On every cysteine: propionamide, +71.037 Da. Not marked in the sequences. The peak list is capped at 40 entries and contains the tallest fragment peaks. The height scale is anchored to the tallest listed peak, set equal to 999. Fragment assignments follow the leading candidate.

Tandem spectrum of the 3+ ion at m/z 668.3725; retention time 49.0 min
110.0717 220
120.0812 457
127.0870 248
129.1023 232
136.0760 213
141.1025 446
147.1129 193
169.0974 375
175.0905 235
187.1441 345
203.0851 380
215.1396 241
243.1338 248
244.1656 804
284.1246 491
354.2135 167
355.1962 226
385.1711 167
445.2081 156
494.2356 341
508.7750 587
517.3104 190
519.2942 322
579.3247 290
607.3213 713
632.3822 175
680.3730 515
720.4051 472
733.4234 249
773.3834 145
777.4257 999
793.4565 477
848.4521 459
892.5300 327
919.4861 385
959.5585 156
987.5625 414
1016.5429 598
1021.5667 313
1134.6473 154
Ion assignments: y(1) +K = 147.1129; y(2) +P = 244.1656; y(4) +FQ = 519.2942; y(5) +L = 632.3822; y(6) +T = 733.4234; y(7) +D = 848.4521; y(8) +A = 919.4861; y(9) +P = 1016.5429; y(9)++ = 508.7750; b(5) = 494.2356; b(6) +L = 607.3213; b(7) +I = 720.4051; b(8) +G = 777.4257; b(10) +PL = 987.5625; y(1)-H2O = 129.1023; y(3)-H2O = 354.2135; y(3)-NH3 = 355.1962; a(6) = 579.3247; internal PA-CO = 141.1025; internal PA = 169.0974; internal TL-CO = 187.1441; internal TL = 215.1396; internal PAD = 284.1246; internal PADT = 385.1711; imm(H) = 110.0717; imm(F) = 120.0812
Suggested sequence: ADGIHLIGPLPADTLFQPK [99%]
Modified residues: none | Elemental formula: C93H147N23O26 | Monoisotopic mass: 2002.0888 Da | Precursor mass error: +3.4 ppm | Share of listed intensity explained: 73% | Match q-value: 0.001 | Residues the ladder does not order: A1-H5, P9-L10, F16-Q17

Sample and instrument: The protein sample was treated with trypsin for digestion. Acquisition instrument: Q Exactive.